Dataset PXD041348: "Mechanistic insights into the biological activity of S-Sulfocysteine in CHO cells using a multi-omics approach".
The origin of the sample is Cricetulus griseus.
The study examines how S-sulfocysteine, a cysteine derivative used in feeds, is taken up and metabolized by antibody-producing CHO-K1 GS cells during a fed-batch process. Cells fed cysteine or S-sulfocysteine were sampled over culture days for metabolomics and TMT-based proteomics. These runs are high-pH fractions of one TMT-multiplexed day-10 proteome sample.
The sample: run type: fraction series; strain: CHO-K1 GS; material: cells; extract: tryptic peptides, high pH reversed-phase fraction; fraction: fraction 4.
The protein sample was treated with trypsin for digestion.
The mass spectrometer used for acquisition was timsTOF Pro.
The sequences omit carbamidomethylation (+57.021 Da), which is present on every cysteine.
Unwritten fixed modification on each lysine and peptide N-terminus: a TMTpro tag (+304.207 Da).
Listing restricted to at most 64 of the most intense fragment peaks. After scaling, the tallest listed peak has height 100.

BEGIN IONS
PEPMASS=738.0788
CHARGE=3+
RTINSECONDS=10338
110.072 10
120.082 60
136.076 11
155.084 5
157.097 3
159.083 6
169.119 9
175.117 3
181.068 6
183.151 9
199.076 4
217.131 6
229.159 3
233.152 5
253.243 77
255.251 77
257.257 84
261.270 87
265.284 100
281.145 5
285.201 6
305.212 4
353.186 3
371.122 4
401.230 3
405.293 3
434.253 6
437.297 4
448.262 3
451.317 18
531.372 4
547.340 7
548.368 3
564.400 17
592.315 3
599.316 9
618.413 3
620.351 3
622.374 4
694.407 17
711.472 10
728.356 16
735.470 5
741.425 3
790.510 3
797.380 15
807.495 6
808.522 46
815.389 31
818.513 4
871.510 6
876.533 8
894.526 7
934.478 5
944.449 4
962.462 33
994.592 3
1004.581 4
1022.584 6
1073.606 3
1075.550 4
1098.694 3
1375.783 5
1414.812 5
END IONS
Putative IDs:
1) MYESFIESLPFLK	99%
Chemical formula: C93[13C]14H164N16[15N]4O27S | Calculated monoisotopic mass: 2211.2147 Da | Explained intensity: 30% | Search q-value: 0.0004 | Order not fixed by the main ion series: M1-Y2, E7-L9
Ion assignments: immonium F = 120.08, immonium Y = 136.08, intact tag = 305.21, y1 = 451.32, y2 = 564.40, b2 = 599.32, y3 = 711.47, b3 = 728.36, y4-H2O = 790.51, b4-H2O = 797.38, y4 = 808.52, b4 = 815.39, b5-H2O = 944.45, b5 = 962.46, b6 = 1075.55